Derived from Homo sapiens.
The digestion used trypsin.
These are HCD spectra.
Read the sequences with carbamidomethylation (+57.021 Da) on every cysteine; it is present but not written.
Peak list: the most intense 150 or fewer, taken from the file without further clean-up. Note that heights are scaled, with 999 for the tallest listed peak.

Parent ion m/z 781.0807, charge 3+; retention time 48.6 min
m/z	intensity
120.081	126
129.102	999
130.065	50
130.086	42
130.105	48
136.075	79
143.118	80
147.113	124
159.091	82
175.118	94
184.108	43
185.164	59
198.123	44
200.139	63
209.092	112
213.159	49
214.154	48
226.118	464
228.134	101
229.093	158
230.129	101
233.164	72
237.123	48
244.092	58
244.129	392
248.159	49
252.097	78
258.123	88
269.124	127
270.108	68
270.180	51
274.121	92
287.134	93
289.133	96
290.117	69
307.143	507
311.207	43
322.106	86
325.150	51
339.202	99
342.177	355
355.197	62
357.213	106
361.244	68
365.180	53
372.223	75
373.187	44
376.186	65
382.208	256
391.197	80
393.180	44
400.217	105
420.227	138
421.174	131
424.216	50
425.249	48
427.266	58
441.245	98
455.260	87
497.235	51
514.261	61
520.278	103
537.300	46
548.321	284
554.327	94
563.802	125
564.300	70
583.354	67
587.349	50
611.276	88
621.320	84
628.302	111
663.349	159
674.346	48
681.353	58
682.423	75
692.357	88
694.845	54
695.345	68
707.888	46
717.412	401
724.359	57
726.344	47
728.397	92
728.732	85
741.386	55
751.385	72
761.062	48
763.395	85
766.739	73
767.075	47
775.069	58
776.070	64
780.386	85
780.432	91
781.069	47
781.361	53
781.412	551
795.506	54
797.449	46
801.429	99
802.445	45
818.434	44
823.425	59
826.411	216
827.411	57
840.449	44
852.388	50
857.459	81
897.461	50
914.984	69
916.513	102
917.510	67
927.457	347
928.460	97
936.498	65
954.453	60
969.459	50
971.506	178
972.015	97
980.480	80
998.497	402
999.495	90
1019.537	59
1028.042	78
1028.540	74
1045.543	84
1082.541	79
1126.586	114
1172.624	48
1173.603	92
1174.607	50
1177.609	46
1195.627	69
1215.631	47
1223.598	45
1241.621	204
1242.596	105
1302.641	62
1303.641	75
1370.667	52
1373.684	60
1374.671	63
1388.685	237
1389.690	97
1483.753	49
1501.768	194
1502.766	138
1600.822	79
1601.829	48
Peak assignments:
  147.113 y1 +K
  307.143 y2 +C
  420.227 y3 +L
  548.321 y4 +K
  663.349 y5 +D
  826.411 y6 +Y
  927.457 y7 +T
  998.497 y8 +A
  1126.586 y9 +K
  563.802 y9²⁺
  1241.621 y10 +D
  621.320 y10²⁺
  1388.685 y11 +F
  694.845 y11²⁺
  1501.768 y12 +L
  751.385 y12²⁺
  1600.822 y13 +V
  857.459 y14²⁺ +L
  971.506 y16²⁺ +NN
  1028.042 y17²⁺ +L
  728.397 y18³⁺ +K
  287.134 b2 +[+43.0058]-DK
  400.217 b3 +L
  514.261 b4 +N
  628.302 b5 +N
  741.386 b6 +L
  840.449 b7 +V
  1215.631 b10 +LFD
  707.888 b12²⁺ +KA
  897.461 b15²⁺ +TYD
  129.102 y1-H2O
  130.086 y1-NH3
  289.133 y2-H2O
  290.117 y2-NH3
  980.480 y8-H2O
  1223.598 y10-H2O
  1370.667 y11-H2O
  1483.753 y12-H2O
  1019.537 y17-NH3²⁺
  269.124 b2-H2O
  270.108 b2-NH3
  382.208 b3-H2O
  497.235 b4-NH3
  611.276 b5-NH3
  724.359 b6-NH3
  823.425 b7-NH3
  372.223 a3
  775.069 p-H2O³⁺
  185.164 internal-LV-CO
  200.139 internal-KA
  213.159 internal-LV
  228.134 internal-LN
  229.093 internal-NN
  244.129 internal-DK
  274.121 internal-LC
  342.177 internal-LNN
  357.213 internal-DKL
  376.186 internal-LFD
  391.197 internal-FDK
  441.245 internal-NNLV
  455.260 internal-LNNL
  520.278 internal-YDKL
  120.081 imm. F
  136.075 imm. Y
  130.105 y1-H2O+i
  564.300 y9²⁺+i
  695.345 y11²⁺+i
  728.732 y18³⁺+i
  827.411 y6+i
  928.460 y7+i
  972.015 y16²⁺+i
  999.495 y8+i
  1028.540 y17²⁺+i
  1389.690 y11+i
  1502.766 y12+i
  1601.829 y13+i
Peptide call: [+43.0058]-DKLNNLVLFDKATYDKLCK [very strong, 99%]
PTMs: carbamylation on the N-terminus | Calculated mass: 2340.2148 Da | Precursor mass error: +2.3 ppm | Taxon: Homo sapiens | Precursor neutral mass: 2340.220 Da | Stretches of unproven order: none